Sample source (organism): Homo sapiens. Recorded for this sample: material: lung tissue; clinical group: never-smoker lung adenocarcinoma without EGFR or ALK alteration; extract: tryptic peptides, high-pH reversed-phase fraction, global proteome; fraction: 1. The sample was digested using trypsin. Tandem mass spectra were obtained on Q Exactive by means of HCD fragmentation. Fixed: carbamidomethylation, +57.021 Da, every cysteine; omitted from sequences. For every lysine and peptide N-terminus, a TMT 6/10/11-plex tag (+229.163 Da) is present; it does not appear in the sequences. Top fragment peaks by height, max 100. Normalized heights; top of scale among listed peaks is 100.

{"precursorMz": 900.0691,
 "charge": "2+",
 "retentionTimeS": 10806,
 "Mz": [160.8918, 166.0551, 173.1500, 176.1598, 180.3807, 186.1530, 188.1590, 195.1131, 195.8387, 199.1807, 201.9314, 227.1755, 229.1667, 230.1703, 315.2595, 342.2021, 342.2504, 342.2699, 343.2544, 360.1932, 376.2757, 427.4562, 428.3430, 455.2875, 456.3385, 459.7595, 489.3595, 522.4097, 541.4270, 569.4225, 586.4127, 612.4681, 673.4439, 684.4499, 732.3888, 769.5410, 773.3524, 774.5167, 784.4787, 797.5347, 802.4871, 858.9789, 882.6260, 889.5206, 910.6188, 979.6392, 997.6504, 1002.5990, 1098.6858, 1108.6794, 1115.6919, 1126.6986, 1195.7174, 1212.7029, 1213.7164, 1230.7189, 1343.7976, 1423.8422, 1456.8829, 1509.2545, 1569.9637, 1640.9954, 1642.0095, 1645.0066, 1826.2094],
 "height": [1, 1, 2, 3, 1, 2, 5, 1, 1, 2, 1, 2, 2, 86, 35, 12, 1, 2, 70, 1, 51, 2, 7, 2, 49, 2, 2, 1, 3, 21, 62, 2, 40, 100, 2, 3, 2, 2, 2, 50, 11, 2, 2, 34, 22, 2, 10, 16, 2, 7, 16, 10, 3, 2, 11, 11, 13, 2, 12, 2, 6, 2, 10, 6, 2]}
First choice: IILDLISESPIK
Est. probability: 99%
Modified residues: only the fixed ones
Formula: C78[13C]8H149N15[15N]2O23
Monoisotopic mass: 1798.1221 Da
Share of listed intensity explained: 92%
Backbone bonds with an ion: 11 of 11
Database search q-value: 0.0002
Protein match: Heterogeneous nuclear ribonucleoprotein K (HNRNPK, P61978)
Position in protein: 208-219
Taxon: Homo sapiens
Observed mass: 1798.124 Da
Stretches of unproven order: none
Marked peaks:
376.2757  y1
489.3595  y2
586.4127  y3
673.4439  y4
802.4871  y5
889.5206  y6
1002.5990  y7
1115.6919  y8
1230.7189  y9
1343.7976  y10
1456.8829  y11
343.2544  b1
456.3385  b2
569.4225  b3
684.4499  b4
797.5347  b5
910.6188  b6
997.6504  b7
1126.6986  b8
1213.7164  b9
784.4787  y5-18
1212.7029  y9-18
979.6392  b7-18
1108.6794  b8-18
1195.7174  b9-18
315.2595  a1
428.3430  a2
541.4270  a3
769.5410  a5
882.6260  a6
199.1807  int. IL-28
227.1755  int. IL
342.2021  int. ILD
455.2875  int. ILDL
230.1703  cleaved tag